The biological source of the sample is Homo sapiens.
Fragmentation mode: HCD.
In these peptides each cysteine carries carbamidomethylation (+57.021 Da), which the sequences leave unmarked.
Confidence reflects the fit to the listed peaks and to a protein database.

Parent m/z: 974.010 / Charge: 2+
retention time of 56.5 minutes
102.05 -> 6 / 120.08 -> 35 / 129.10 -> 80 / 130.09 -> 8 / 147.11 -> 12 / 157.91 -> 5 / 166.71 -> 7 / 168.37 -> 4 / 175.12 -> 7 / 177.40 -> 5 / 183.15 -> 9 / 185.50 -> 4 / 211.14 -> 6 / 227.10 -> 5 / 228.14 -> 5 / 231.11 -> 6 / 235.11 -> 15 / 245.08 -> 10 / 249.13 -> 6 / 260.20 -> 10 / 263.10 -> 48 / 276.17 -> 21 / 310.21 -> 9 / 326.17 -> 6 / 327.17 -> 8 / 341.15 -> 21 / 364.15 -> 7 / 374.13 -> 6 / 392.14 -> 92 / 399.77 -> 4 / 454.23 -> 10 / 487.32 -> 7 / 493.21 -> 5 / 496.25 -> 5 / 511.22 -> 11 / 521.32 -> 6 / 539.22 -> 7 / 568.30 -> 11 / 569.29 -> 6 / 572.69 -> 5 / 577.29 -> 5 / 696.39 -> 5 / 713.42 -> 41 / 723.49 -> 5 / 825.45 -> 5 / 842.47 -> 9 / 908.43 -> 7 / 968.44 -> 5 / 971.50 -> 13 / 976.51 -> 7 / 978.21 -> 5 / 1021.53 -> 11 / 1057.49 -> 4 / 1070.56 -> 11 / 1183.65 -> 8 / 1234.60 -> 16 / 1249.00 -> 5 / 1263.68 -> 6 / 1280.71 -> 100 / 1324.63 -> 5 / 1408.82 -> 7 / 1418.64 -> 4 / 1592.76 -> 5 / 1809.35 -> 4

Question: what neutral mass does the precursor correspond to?
1946.005 Da, the result of (m/z minus 1.00728) times 2.

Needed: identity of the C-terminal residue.
Lysine (K)

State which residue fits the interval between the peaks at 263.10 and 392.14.
Observed 129.04, residue mass 129.04, matched to glutamate (E).

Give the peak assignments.
m/z 102.05: imm. E
m/z 120.08: imm. F
m/z 129.10: y1-H2O
m/z 130.09: y1-NH3
m/z 147.11: y1
m/z 183.15: internal PL-CO
m/z 211.14: internal PL
m/z 227.10: internal EP
m/z 228.14: internal NL
m/z 235.11: a2
m/z 245.08: internal DE
m/z 260.20: y2
m/z 263.10: b2
m/z 276.17: internal FK
m/z 310.21: internal PLV
m/z 341.15: internal PQ[+0.9840]N
m/z 364.15: a3
m/z 374.13: b3-H2O
m/z 392.14: b3
m/z 454.23: internal PQ[+0.9840]NL
m/z 487.32: y4
m/z 511.22: a4
m/z 539.22: b4
m/z 568.30: internal PLVEE
m/z 696.39: y6-NH3
m/z 713.42: y6
m/z 842.47: y7
m/z 971.50: y8
m/z 976.51: b8
m/z 1070.56: y9
m/z 1183.65: y10
m/z 1234.60: b10
m/z 1263.68: y11-NH3
m/z 1280.71: y11

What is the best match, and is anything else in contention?
- FDEFKPLVEEPQ[+0.9840]NLIK [fairly high, 95%]

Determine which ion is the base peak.
m/z 1280.71 is identified as y11, representing the last 11 residues (PLVEEPQNLIK), charge 1+.

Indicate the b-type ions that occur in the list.
b2, b3, b4, b8 and b10.